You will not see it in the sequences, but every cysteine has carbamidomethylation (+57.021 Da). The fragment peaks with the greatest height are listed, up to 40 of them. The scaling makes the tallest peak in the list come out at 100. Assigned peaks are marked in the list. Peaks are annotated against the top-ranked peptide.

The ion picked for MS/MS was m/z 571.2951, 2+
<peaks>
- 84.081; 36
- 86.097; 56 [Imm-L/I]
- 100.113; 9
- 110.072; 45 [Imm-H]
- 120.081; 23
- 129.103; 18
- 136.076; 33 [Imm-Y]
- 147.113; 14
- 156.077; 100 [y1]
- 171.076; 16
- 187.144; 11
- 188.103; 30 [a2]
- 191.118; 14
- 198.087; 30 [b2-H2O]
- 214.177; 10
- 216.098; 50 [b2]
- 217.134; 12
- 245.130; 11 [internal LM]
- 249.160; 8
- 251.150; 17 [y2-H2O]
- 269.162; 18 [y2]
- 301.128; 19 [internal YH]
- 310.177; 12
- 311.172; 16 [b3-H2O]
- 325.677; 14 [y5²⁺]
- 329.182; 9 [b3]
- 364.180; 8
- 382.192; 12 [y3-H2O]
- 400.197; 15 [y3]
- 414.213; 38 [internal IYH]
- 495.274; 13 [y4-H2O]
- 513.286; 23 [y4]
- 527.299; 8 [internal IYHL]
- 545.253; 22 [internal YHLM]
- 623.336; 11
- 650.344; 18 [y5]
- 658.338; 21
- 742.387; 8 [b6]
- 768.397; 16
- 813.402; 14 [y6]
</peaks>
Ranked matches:
- NTIYHLMLH (very strong)
Precursor mass error: +0.6 ppm; Intensity explained: 72%; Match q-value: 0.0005; Source protein: Sodium/potassium/calcium exchanger 1 (Slc24a1, Q91WD8); Location: 636-644; Specificity: one end was not made by the enzyme; Order not fixed by the main ion series: N1-T2

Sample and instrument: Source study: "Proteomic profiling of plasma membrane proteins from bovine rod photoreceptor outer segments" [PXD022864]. Organisms in this study: Bos taurus and Mus musculus. Protein digestion was performed with trypsin. Fragment spectra were generated by HCD and measured on Q Exactive HF.